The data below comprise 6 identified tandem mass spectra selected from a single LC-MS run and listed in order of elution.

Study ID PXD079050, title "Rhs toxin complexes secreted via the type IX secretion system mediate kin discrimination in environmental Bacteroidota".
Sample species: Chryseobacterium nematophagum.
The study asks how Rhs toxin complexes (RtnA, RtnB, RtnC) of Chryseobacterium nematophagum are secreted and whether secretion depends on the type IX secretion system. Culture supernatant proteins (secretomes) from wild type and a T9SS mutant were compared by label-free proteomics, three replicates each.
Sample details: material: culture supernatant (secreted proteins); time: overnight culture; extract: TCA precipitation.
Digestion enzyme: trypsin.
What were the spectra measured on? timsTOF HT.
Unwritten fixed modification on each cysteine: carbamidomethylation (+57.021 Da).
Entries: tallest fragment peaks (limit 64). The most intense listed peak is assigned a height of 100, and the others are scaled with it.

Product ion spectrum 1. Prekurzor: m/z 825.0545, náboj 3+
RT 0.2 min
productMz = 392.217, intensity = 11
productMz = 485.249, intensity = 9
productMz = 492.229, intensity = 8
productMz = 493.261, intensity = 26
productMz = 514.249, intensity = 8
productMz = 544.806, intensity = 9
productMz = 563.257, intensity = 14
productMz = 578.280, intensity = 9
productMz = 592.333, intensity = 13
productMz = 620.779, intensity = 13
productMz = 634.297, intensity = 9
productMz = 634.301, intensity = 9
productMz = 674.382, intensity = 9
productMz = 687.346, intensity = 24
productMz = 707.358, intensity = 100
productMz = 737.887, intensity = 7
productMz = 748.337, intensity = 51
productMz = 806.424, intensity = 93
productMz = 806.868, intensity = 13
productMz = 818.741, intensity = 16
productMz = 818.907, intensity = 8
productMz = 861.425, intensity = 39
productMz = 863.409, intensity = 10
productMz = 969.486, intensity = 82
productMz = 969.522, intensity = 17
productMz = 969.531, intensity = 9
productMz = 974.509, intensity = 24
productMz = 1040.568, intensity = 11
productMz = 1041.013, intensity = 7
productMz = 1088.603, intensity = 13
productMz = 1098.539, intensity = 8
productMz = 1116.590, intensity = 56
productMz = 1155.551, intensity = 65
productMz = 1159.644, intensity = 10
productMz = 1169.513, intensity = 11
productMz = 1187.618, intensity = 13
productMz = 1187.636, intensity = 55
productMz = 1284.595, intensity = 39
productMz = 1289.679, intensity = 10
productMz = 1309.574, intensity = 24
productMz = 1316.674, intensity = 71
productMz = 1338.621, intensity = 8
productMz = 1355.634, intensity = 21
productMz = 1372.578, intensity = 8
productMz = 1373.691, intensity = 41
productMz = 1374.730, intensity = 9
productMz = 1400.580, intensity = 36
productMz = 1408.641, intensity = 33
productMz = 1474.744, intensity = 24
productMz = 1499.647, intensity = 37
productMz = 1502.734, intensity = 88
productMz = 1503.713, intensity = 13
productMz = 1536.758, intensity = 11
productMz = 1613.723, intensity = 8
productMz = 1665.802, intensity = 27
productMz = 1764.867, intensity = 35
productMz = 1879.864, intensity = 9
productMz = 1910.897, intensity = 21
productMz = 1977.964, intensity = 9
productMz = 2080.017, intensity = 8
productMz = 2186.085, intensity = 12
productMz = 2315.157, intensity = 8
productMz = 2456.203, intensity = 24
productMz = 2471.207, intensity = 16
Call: DGSYIKFEDNACVLLNAAGEMR
Assignment confidence: 90%
Interpreted peaks:
y4	492.23
y5	563.26
y6	634.30
y7	748.34
y8	861.43
y9	974.51
b10	1169.51
b11++	620.78
b12	1400.58
b13	1499.65
b14++	806.87
b15++	863.41
b17	1910.90
y19-H2O++	1098.54
a12	1372.58
Likely co-fragmented peptide: VGEEVKVDLFAEGEYVDVTGTSK (3+), giving y4 392.22, y5 493.26, b5 514.25, y6 592.33, y7 707.36, y8 806.42, y9 969.49, b9 969.52, b10 1116.59, y11 1155.55, b11 1187.64, y12 1284.60, b12 1316.67, y13 1355.63, b13 1373.69, b14 1502.73, b15 1665.80, b16 1764.87, b19 2080.02, y20 2186.09

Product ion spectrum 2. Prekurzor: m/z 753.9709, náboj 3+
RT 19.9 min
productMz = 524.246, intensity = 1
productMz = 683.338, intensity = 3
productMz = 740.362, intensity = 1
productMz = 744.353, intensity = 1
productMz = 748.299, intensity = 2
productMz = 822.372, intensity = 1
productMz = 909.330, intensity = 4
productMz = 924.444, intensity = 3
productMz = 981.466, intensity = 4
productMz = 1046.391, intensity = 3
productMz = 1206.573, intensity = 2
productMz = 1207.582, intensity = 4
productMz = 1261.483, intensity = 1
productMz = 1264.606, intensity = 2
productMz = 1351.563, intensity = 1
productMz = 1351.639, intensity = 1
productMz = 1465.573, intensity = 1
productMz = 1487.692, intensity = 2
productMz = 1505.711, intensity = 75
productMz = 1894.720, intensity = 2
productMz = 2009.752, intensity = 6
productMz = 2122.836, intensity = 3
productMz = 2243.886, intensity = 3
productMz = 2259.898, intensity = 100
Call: HLDGNEEGFSQHGDNCAGCR
Assignment confidence: 90%
Interpreted peaks:
y8	909.33
y9	1046.39
y11	1261.48
y13	1465.57
y17	1894.72
y18	2009.75
y19	2122.84
b12	1351.56
p-NH3+++	748.30
p	2259.90

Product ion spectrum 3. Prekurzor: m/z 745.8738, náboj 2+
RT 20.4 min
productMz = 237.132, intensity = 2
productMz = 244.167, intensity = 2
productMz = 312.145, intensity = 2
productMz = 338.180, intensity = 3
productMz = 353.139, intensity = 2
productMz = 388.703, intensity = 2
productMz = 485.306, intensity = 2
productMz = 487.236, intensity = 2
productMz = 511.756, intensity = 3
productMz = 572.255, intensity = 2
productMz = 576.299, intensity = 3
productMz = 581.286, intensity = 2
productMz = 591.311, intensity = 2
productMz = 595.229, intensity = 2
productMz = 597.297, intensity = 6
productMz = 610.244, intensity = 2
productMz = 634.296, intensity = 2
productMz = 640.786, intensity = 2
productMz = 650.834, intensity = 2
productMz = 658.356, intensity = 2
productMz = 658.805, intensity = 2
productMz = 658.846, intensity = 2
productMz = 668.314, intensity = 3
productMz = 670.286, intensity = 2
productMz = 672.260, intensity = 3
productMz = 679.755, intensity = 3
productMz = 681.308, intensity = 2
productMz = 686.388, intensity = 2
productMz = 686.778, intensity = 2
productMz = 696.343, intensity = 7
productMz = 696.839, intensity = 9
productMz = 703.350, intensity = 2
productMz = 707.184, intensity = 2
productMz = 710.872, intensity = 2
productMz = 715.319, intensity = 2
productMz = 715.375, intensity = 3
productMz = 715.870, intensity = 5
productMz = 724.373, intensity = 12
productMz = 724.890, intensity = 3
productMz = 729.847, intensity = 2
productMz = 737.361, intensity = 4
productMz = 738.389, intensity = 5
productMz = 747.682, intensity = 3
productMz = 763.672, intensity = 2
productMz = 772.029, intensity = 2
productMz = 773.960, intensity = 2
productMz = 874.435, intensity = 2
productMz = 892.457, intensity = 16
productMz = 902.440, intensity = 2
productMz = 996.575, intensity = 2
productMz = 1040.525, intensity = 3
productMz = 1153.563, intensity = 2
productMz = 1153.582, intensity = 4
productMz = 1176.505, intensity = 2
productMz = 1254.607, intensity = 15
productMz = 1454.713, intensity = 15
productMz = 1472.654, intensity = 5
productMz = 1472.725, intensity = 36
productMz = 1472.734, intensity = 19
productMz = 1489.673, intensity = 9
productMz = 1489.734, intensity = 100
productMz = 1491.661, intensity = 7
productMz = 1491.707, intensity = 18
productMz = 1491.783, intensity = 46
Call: VHTNFSQTTAATGR
Assignment confidence: 90%
Interpreted peaks:
y6	576.30
y9	892.46
y11	1153.56
y12	1254.61
y13++	696.34
b2	237.13
b3	338.18
b13++	658.81
y9-H2O	874.44
y10-NH3++	511.76
b5-H2O	581.29
b6-H2O	668.31
p-NH3++	737.36
y13++ iso1	696.84

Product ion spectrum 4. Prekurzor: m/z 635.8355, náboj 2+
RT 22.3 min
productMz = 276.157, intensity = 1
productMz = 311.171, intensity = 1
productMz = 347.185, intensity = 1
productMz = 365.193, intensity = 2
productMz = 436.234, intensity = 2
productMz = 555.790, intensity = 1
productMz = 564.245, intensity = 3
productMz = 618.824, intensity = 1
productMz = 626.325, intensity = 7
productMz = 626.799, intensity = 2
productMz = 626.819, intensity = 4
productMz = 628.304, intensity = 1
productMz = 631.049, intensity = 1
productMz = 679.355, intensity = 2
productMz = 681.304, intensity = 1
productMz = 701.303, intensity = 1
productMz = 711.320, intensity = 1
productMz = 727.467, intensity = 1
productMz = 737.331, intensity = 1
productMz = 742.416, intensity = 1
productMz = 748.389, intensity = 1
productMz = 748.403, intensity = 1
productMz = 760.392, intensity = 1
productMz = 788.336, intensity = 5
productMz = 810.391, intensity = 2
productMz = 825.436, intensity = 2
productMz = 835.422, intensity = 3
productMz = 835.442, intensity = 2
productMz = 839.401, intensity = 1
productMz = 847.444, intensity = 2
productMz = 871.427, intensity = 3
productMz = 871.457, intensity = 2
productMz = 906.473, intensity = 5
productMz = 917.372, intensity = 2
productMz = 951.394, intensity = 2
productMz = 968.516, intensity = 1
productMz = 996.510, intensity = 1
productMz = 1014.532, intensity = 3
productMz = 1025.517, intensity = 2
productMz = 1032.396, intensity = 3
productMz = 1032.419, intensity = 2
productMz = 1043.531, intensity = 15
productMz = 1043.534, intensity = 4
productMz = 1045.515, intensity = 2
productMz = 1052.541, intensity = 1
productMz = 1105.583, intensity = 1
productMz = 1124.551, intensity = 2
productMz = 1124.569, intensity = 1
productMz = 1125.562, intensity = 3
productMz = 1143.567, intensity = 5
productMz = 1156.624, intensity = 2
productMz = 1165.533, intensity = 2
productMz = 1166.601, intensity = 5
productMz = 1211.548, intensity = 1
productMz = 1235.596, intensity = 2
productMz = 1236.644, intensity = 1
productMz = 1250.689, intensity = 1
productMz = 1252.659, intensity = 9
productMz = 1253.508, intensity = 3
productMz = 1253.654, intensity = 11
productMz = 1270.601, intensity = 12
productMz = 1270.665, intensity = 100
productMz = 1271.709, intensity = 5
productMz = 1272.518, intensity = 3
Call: NIHASGVCVVSK
Assignment confidence: 90%
Interpreted peaks:
y7	748.40
y8	835.44
y9	906.47
y10	1043.53
y11	1156.62
b3	365.19
b4	436.23
b7	679.36
b11	1124.55
y10-H2O	1025.52
b3-H2O	347.19
p-H2O++	626.82
p	1270.67
b11 iso1	1125.56

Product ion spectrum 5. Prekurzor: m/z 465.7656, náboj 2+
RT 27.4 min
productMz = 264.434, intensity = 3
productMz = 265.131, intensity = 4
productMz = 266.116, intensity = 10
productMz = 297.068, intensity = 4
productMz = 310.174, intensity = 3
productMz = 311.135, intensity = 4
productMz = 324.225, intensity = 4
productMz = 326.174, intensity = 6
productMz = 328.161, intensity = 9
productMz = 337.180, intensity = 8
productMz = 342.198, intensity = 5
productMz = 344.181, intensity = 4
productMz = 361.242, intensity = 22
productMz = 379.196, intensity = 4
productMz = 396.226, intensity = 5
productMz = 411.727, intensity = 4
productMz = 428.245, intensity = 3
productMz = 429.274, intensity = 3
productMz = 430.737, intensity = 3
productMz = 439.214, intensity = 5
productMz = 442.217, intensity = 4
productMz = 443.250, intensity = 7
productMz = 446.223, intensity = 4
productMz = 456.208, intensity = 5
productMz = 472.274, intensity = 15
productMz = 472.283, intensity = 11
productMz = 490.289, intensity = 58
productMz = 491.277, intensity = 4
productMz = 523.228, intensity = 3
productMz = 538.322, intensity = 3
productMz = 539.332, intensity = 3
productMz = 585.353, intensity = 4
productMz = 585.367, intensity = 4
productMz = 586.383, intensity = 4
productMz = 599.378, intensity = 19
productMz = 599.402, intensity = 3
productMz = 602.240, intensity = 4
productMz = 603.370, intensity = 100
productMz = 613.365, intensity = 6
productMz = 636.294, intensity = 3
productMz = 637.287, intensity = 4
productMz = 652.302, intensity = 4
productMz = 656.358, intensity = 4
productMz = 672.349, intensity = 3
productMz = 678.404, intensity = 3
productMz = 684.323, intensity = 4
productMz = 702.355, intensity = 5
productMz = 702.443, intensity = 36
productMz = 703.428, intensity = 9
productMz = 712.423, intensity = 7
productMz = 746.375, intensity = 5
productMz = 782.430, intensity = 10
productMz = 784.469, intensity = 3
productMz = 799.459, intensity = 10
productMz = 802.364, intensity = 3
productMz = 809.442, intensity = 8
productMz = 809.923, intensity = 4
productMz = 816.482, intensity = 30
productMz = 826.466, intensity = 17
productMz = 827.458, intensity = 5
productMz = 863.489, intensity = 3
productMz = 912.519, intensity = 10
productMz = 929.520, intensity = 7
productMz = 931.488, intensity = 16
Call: NNVIETIK
Assignment confidence: 99%
Interpreted peaks:
y3	361.24
y4	490.29
y5	603.37
y6	702.44
y7	816.48
b3	328.16
y4-H2O	472.27
y5-H2O	585.37
y7-NH3	799.46
b3-NH3	311.14
int(IET-H2O)	326.17
int(IET)	344.18
int(VIET)	443.25

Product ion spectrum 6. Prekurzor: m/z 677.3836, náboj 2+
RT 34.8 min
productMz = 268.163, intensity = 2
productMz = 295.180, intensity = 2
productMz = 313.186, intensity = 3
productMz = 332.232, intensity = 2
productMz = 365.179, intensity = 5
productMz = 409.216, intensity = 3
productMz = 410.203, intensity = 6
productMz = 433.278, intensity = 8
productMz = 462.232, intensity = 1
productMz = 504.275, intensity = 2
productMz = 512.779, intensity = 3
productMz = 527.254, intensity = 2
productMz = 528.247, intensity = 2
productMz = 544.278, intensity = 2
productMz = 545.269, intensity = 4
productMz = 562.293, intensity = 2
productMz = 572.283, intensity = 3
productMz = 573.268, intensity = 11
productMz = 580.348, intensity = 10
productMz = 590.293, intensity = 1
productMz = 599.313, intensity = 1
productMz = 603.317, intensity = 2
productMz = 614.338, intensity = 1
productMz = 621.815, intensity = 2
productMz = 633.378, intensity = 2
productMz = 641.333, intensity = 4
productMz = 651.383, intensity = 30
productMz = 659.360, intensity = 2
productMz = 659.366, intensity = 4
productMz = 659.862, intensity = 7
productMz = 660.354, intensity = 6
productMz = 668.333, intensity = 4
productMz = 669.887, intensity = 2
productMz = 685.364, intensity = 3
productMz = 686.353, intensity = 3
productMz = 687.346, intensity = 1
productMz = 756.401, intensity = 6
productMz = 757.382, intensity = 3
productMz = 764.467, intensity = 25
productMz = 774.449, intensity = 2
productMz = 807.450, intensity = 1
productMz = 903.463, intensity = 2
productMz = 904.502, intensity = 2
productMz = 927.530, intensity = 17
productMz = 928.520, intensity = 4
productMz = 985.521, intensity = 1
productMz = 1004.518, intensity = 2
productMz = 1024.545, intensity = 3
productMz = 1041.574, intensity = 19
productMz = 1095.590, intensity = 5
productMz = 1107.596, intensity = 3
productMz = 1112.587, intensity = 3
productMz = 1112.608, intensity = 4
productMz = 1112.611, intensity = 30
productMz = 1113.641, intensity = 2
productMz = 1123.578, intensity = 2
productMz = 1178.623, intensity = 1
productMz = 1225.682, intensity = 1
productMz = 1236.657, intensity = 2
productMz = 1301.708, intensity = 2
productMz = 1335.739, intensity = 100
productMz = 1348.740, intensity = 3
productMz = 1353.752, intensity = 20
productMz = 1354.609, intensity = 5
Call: QLANYLAFTGKK
Assignment confidence: 99%
Interpreted peaks:
y3	332.23
y4	433.28
y5	580.35
y6	651.38
y7	764.47
y8	927.53
y9	1041.57
y10	1112.61
b3	313.19
b5	590.29
y6-H2O	633.38
y9-NH3	1024.55
y9-NH3++	512.78
y10-NH3	1095.59
b3-H2O	295.18
b4-H2O	409.22
b4-NH3	410.20
b5-H2O	572.28
b5-NH3	573.27
b6-H2O	685.36
b6-NH3	686.35
b7-H2O	756.40
b7-NH3	757.38
b9-H2O	1004.52
p	1353.75
int(LANY)	462.23